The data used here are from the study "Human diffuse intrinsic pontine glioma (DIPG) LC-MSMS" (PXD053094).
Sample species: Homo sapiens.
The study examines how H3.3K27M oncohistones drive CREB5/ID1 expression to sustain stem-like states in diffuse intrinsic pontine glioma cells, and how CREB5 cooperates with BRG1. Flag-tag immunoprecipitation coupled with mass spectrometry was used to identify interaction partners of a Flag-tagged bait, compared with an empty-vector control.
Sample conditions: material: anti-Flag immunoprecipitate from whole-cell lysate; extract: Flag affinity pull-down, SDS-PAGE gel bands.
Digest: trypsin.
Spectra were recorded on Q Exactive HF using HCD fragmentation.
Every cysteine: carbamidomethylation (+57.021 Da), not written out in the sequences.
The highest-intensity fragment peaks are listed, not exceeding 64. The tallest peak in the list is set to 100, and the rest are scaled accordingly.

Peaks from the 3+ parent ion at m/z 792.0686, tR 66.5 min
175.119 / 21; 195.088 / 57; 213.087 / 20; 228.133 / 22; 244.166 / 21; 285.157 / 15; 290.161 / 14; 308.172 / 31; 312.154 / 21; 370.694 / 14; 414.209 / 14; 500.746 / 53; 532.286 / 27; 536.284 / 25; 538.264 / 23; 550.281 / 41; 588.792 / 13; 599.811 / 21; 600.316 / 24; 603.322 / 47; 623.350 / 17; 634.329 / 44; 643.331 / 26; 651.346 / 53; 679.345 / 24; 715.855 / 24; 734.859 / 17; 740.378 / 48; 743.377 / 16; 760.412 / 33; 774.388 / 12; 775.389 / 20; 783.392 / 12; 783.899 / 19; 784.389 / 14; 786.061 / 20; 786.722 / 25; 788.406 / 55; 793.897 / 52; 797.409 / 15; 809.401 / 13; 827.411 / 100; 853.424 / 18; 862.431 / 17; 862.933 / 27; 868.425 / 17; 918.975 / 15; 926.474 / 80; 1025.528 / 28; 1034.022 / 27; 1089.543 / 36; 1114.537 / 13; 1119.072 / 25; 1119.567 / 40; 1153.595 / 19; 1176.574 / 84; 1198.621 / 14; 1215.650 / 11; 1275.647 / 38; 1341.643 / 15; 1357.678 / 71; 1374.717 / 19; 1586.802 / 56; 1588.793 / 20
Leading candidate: HGITELHPDVVSYVSHATQQR
Assignment confidence: near certain, 99%
Mods: none; Calculated mass: 2373.1826 Da; Matched intensity: 82%; Protein match: Transcription initiation factor TFIID subunit 4 (TAF4, O00268); Protein positions: 889-909; Organism: Homo sapiens; Precursor neutral mass: 2373.184 Da
Peaks accounted for:
| m/z | ion |
|---|---|
| 175.119 | y1 +R |
| 532.286 | y4 +TQQ |
| 603.322 | y5 +A |
| 740.378 | y6 +H |
| 370.694 | y6^2 |
| 827.411 | y7 +S |
| 414.209 | y7^2 |
| 926.474 | y8 +V |
| 1089.543 | y9 +Y |
| 1176.574 | y10 +S |
| 588.792 | y10^2 |
| 1275.647 | y11 +V |
| 1374.717 | y12 +V |
| 1586.802 | y14 +PD |
| 793.897 | y14^2 |
| 862.431 | y15^2 +H |
| 918.975 | y16^2 +L |
| 1034.022 | y18^2 +TE |
| 1119.072 | y20^2 +GI |
| 195.088 | b2 +HG |
| 308.172 | b3 +I |
| 538.264 | b5 +TE |
| 651.346 | b6 +L |
| 788.406 | b7 +H |
| 500.746 | b9^2 +PD |
| 550.281 | b10^2 +V |
| 1198.621 | b11 +V |
| 599.811 | b11^2 |
| 643.331 | b12^2 +S |
| 774.388 | b14^2 +YV |
| 809.401 | y7-18 |
| 1357.678 | y12-17 |
| 679.345 | y12-17^2 |
| 853.424 | y15-18^2 |
| 290.161 | b3-18 |
| 634.329 | b12-18^2 |
| 715.855 | b13-18^2 |
| 623.350 | a6 |
| 760.412 | a7 |
| 786.061 | p-18^3 |
| 213.087 | PD internal |
| 312.154 | PDV internal |
| 600.316 | b11^2 M+1 |
| 862.933 | y15^2 M+1 |
| 1119.567 | y20^2 M+1 |